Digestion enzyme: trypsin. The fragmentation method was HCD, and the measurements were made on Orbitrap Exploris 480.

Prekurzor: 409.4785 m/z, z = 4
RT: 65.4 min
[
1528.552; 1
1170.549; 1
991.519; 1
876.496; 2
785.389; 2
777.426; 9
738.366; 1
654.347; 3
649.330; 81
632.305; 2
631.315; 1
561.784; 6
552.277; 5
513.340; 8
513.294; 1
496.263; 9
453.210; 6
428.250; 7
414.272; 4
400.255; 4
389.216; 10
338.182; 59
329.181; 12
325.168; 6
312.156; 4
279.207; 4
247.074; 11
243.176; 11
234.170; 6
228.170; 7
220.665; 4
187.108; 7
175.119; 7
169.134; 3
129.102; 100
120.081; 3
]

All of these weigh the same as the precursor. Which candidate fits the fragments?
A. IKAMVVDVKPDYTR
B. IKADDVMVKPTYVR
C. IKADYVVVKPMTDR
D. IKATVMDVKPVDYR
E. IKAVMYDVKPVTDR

Selected: D, IKATVMDVKPVDYR. A count of matched b and y ions gives 1 for A, 2 for B, 2 for C, 14 for D and 1 for E.

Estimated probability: 99%
Explained peaks: 175.119 y_1; 228.170 internal-VK; 247.074 internal-MD; 312.156 internal-PVD; 325.168 y_5^2; 338.182 y_2; 389.216 y_6^2; 400.255 internal-KATV; 414.272 b_4; 453.210 y_3; 496.263 y_8^2; 513.340 b_5; 552.277 y_4; 561.784 y_9^2; 631.315 y_5-H2O; 632.305 y_5-NH3; 649.330 y_5; 777.426 y_6; 876.496 y_7; 991.519 y_8